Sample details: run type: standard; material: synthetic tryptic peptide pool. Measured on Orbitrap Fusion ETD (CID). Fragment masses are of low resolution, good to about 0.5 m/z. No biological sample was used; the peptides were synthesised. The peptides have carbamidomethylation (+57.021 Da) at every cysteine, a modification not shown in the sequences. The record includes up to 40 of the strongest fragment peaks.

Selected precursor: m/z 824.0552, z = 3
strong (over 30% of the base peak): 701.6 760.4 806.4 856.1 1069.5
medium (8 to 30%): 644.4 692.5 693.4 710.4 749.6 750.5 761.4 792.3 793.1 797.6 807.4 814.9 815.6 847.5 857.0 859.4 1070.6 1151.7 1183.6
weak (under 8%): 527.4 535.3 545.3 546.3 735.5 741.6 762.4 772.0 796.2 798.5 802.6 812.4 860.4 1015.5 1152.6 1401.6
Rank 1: PASGECQWHYANPLVPSSSSPAK
Probability: 90%
Other contenders: none
Calculated mass: 2469.1383 Da; Error: +2.2 ppm; Intensity explained: 68%; Measured neutral mass: 2469.144 Da
Peak labels: 527.4 (b9²⁺); 535.3 (y11²⁺); 644.4 (b11²⁺); 692.5 (b12-H2O²⁺); 701.6 (b12²⁺); 749.6 (b13²⁺); 760.4 (y8); 761.4 (y8 iso1); 797.6 (b14-H2O²⁺); 806.4 (b14²⁺); 856.1 (b15²⁺); 859.4 (y9); 860.4 (y9 iso1); 1069.5 (y11); 1070.6 (y11 iso1); 1151.7 (y21²⁺); 1183.6 (y12); 1401.6 (b12)